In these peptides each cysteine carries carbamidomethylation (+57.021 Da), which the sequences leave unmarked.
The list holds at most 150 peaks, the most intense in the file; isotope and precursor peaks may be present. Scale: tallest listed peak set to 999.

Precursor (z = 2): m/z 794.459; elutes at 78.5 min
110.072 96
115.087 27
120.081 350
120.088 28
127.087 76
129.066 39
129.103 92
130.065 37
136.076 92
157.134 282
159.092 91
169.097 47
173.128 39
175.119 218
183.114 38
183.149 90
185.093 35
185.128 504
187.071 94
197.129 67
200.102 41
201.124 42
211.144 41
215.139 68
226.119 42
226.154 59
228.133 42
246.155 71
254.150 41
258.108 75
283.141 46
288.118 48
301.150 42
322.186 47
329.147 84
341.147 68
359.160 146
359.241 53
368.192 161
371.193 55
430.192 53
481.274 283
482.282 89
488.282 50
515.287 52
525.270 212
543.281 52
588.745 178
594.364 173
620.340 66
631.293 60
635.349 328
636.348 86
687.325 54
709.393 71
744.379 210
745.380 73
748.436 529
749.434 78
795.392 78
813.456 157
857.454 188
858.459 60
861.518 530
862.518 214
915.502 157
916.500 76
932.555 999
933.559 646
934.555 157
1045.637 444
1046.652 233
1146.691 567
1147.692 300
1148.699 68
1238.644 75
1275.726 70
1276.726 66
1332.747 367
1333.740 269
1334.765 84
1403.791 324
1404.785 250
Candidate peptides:
1) IAAGETIALLFELAR (prob. 99%)
Share of listed intensity explained: 68%
Bonds covered: 13 of 14
Protein match: Interferon-related developmental regulator 2 (IFRD2, Q12894)
Residues: 278-292
Taxon: Homo sapiens
Observed mass: 1586.903 Da
Order taken from the database: I1-A2
Fragment matches: 120.08 [imm(F)] | 129.07 [internal AG] | 157.13 [a2] | 175.12 [y1] | 185.13 [b2] | 187.07 [internal GE] | 197.13 [internal TI-18] | 200.10 [internal AAG] | 215.14 [internal TI] | 246.16 [y2] | 258.11 [internal AGE] | 288.12 [internal GET] | 329.15 [internal AAGE] | 359.24 [y3] | 488.28 [y4] | 525.27 [b6-18] | 543.28 [b6] | 635.35 [y5] | 636.35 [y5 M+1] | 709.39 [b8-18] | 748.44 [y6] | 749.43 [y6 M+1] | 861.52 [y7] | 862.52 [y7 M+1] | 932.56 [y8] | 933.56 [y8 M+1] | 934.56 [y8 M+2] | 1045.64 [y9] | 1146.69 [y10] | 1147.69 [y10 M+1] | 1148.70 [y10 M+2] | 1275.73 [y11] | 1276.73 [y11 M+1] | 1332.75 [y12] | 1333.74 [y12 M+1] | 1403.79 [y13] | 1404.79 [y13 M+1]

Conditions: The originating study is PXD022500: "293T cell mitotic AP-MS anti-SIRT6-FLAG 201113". Sampled organism(s): Homo sapiens. Protein cleavage by trypsin. Instrument used: Q Exactive HF. Fragmentation used: HCD.